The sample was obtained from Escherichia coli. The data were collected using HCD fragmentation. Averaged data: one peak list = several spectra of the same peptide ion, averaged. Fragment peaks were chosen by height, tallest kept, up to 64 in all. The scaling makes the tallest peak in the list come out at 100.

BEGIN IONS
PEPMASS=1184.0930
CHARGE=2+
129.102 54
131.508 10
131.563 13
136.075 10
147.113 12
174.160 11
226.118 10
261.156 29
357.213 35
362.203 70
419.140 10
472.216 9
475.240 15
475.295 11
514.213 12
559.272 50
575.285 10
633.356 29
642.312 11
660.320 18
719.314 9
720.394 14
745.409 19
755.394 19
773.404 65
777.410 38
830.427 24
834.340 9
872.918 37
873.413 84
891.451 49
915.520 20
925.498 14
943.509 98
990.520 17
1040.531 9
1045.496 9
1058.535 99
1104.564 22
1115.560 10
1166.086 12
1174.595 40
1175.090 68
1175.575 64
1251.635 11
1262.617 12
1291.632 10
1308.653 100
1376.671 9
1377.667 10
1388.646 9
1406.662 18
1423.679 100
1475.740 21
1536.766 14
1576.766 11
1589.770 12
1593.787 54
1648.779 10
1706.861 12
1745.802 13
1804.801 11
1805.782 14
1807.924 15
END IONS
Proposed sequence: KIDSDTLGLNGF(+31.99)NVNGSGTIANK
Confidence: high, 90%
Alternatives: none found
Chemical formula: C99H163N29O38 | Calculated mass: 2366.1714 Da | Cleavages seen: 8 of 22
Peak assignments: 147.113 = y1 | 261.156 = y2 | 357.213 = b3 | 559.272 = b5 | 660.320 = b6 | 773.404 = b7 | 830.427 = b8 | 943.509 = b9 | 129.102 = y1-H2O | 1406.662 = y14-H2O | 1576.766 = y16-H2O | 642.312 = b6-H2O | 755.394 = b7-H2O | 925.498 = b9-H2O | 1040.531 = b10-NH3 | 1045.496 = b21-NH3²⁺ | 745.409 = a7 | 915.520 = a9 | 1175.090 = p-H2O²⁺ | 1175.575 = p-NH3²⁺ | 419.140 = int DSDT